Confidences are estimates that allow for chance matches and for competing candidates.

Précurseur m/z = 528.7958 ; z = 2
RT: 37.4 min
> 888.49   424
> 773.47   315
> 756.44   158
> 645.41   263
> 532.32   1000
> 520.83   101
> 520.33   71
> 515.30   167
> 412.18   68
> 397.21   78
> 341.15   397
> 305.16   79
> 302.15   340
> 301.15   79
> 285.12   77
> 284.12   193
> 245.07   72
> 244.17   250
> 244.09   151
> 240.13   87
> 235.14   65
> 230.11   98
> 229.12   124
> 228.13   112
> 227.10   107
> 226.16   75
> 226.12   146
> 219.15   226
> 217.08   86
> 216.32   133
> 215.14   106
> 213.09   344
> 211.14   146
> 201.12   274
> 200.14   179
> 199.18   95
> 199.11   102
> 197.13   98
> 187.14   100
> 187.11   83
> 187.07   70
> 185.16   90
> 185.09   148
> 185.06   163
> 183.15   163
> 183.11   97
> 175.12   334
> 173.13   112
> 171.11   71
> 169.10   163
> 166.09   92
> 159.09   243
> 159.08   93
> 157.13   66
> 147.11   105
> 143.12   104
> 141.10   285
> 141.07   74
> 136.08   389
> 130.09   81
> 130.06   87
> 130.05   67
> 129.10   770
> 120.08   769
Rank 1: APDQLPLFR
How sure: very strong
Runners-up: none in contention
Modified residues: none | Molecular formula: C49H77N13O13 | Calculated mass: 1055.5764 Da | Explained intensity: 39% | Backbone bonds with an ion: 5 of 8 | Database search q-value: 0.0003 | Observed mass: 1055.577 Da | Order not fixed by the main ion series: A1-P2, P6-F8
Peak annotations:
> 888.49   424 "y7"
> 773.47   315 "y6"
> 756.44   158 "y6-NH3"
> 645.41   263 "y5"
> 532.32   1000 "y4"
> 520.83   101 "?"
> 520.33   71 "?"
> 515.30   167 "y4-NH3"
> 412.18   68 "b4"
> 397.21   78 "?"
> 341.15   397 "int. PDQ"
> 305.16   79 "y2-NH3"
> 302.15   340 "?"
> 301.15   79 "?"
> 285.12   77 "?"
> 284.12   193 "b3"
> 245.07   72 "?"
> 244.17   250 "?"
> 244.09   151 "?"
> 240.13   87 "?"
> 235.14   65 "?"
> 230.11   98 "?"
> 229.12   124 "?"
> 228.13   112 "?"
> 227.10   107 "?"
> 226.16   75 "?"
> 226.12   146 "?"
> 219.15   226 "?"
> 217.08   86 "?"
> 216.32   133 "?"
> 215.14   106 "?"
> 213.09   344 "?"
> 211.14   146 "?"
> 201.12   274 "?"
> 200.14   179 "?"
> 199.18   95 "?"
> 199.11   102 "?"
> 197.13   98 "?"
> 187.14   100 "?"
> 187.11   83 "?"
> 187.07   70 "?"
> 185.16   90 "?"
> 185.09   148 "?"
> 185.06   163 "?"
> 183.15   163 "?"
> 183.11   97 "?"
> 175.12   334 "y1"
> 173.13   112 "?"
> 171.11   71 "?"
> 169.10   163 "b2"
> 166.09   92 "?"
> 159.09   243 "?"
> 159.08   93 "?"
> 157.13   66 "?"
> 147.11   105 "?"
> 143.12   104 "?"
> 141.10   285 "a2"
> 141.07   74 "?"
> 136.08   389 "?"
> 130.09   81 "?"
> 130.06   87 "?"
> 130.05   67 "?"
> 129.10   770 "?"
> 120.08   769 "immonium F"

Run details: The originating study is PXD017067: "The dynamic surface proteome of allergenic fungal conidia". The sample: organism: Alternaria alternata; material: resting conidia. Enzyme: trypsin. Spectra were acquired on Q Exactive.